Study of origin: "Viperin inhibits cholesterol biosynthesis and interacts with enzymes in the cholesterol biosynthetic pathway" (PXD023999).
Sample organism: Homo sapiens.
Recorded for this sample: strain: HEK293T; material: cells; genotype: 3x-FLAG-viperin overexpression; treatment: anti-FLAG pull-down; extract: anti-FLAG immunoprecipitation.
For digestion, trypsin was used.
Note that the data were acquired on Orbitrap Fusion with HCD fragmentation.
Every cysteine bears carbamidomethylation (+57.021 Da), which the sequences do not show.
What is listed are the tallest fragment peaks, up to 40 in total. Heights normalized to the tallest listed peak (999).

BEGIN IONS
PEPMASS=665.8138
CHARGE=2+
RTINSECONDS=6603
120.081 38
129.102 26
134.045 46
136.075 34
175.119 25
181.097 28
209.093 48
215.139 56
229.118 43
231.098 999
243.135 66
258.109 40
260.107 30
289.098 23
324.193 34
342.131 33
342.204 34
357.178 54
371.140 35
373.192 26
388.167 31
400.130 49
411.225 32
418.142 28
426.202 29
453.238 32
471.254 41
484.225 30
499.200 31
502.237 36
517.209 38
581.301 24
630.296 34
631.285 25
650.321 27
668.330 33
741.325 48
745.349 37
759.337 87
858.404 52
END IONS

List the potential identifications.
{"EIVEQCVLEPD": 0.99}

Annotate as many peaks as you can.
y1 at 134.045; a2 at 215.139; VE internal at 229.118; y2 at 231.098; b2 at 243.135; EQ internal at 258.109; CV internal at 260.107; QC internal at 289.098; b3-H2O at 324.193; y3-H2O at 342.131; b3 at 342.204; VEQ internal at 357.178; CVL internal at 373.192; QCV internal at 388.167; EQC-H2O internal at 400.130; EQC internal at 418.142; b4-H2O at 453.238; CVLE internal at 502.237; VEQC internal at 517.209; b5-H2O at 581.301; b6-H2O at 741.325; b6 at 759.337; b7 at 858.404

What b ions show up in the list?
b2, b3, b6 and b7.